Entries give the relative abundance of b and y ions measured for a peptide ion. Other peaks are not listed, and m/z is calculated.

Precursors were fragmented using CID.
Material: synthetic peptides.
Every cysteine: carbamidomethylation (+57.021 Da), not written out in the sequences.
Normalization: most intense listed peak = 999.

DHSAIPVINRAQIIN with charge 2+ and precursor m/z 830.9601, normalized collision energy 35
246.145 3 y2
253.093 64 b2
340.125 31 b3
359.229 10 y3
411.162 145 b4
417.229 4 b8²⁺
471.280 15 y8²⁺
474.251 12 b9²⁺
487.287 12 y4
524.246 432 b5
552.301 44 b10²⁺
558.325 14 y5
569.341 43 y10²⁺
621.299 14 b6
625.883 12 y11²⁺
651.849 132 b12²⁺
661.401 11 y12²⁺
708.391 222 b13²⁺
714.426 36 y6
720.367 40 b7
764.933 254 b14²⁺
773.447 176 y14²⁺
833.452 5 b8
941.553 52 y8
947.495 27 b9
1040.621 20 y9
1103.596 30 b10
1137.674 999 y10
1174.633 28 b11
1250.758 63 y11
1302.691 25 b12
1321.795 99 y12
1408.827 57 y13
1415.775 6 b13
1528.859 2 b14
1545.886 1 y14

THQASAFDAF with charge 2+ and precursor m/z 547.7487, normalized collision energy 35
166.086 157 y1
237.123 80 y2
239.114 125 b2
263.124 14 b5²⁺
352.150 80 y3
367.172 10 b3
372.177 36 b7²⁺
429.691 216 b8²⁺
438.210 53 b4
465.209 999 b9²⁺
497.225 7 y9²⁺
499.219 80 y4
525.242 157 b5
570.256 40 y5
596.279 143 b6
657.288 31 y6
728.325 6 y7
743.347 212 b7
856.384 14 y8
858.374 215 b8
929.411 604 b9
993.442 1 y9

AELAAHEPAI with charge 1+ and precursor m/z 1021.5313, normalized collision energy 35
300.192 2 y3
314.171 2 b3
385.208 4 b4
429.234 4 y4
456.245 10 b5
566.293 45 y5
593.304 160 b6
637.330 21 y6
708.367 16 y7
722.347 999 b7
819.400 23 b8
821.452 36 y8
890.437 80 b9
950.494 2 y9

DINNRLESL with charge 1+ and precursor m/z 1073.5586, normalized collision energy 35
343.161 3 b3
457.204 8 b4
461.261 1 y4
613.305 94 b5
617.362 11 y5
726.389 26 b6
731.405 29 y6
845.448 98 y7
855.432 276 b7
942.464 72 b8
958.532 999 y8

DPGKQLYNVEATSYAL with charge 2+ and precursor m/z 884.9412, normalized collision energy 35
270.108 5 b3
366.202 34 y3
398.203 35 b4
453.234 58 y4
508.264 11 b9²⁺
526.262 28 b5
554.282 70 y5
572.785 19 b10²⁺
608.304 40 b11²⁺
625.319 94 y6
639.346 182 b6
658.828 78 b12²⁺
702.344 77 b13²⁺
750.391 9 y13²⁺
754.362 260 y7
778.901 47 y14²⁺
783.875 321 b14²⁺
802.409 457 b7
819.394 999 b15²⁺
827.428 104 y15²⁺
853.430 117 y8
916.452 115 b8
967.473 104 y9
1015.521 481 b9
1130.536 112 y10
1144.563 277 b10
1215.600 240 b11
1243.620 26 y11
1316.648 230 b12
1371.679 24 y12
1403.680 119 b13
1499.774 3 y13
1556.796 8 y14
1566.743 20 b14
1637.781 2 b15

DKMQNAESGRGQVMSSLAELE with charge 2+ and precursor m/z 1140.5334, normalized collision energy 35
375.170 14 b3
390.187 8 y3
461.224 16 y4
503.228 26 b4
559.256 12 b10²⁺
574.308 27 y5
617.271 28 b5
660.335 11 y12²⁺
661.340 32 y6
688.308 37 b6
701.331 29 b13²⁺
732.362 34 y14²⁺
748.372 26 y7
766.851 47 b14²⁺
810.367 41 b15²⁺
817.351 66 b7
832.401 25 y16²⁺
853.883 53 b16²⁺
879.413 75 y8
889.423 34 y17²⁺
904.383 76 b8
910.425 171 b17²⁺
945.943 372 b18²⁺
978.481 47 y9
1010.465 774 b19²⁺
1018.972 81 y19²⁺
1067.007 999 b20²⁺
1083.020 723 y20²⁺
1106.540 39 y10
1117.505 169 b10
1163.561 9 y11
1174.527 19 b11
1302.586 114 b12
1319.662 44 y12
1376.684 129 y13
1401.654 271 b13
1463.716 243 y14
1532.694 243 b14
1592.758 85 y15
1619.726 59 b15
1663.796 69 y16
1706.758 46 b16
1777.839 69 y17
1819.843 24 b17
1890.880 24 b18
1905.897 20 y18

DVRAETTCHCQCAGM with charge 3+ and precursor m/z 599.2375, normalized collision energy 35
186.106 1 b3²⁺
207.080 67 y2
215.103 2 b2
278.117 19 y3
286.145 1 b5²⁺
336.669 1 b6²⁺
371.204 2 b3
387.193 1 b7²⁺
432.151 2 y7²⁺
438.148 39 y4
442.241 2 b4
467.208 3 b8²⁺
512.167 12 y8²⁺
535.738 10 b9²⁺
571.283 16 b5
613.214 5 y10²⁺
615.753 8 b10²⁺
672.331 5 b6
679.782 133 b11²⁺
713.254 6 y12²⁺
726.237 10 y6
759.798 210 b12²⁺
773.379 5 b7
791.305 11 y13²⁺
795.316 999 b13²⁺
823.827 807 b14²⁺
840.839 1 y14²⁺
863.296 3 y7
933.409 1 b8
1023.326 1 y8
1070.468 1 b9
1230.499 1 b10
1354.464 1 y11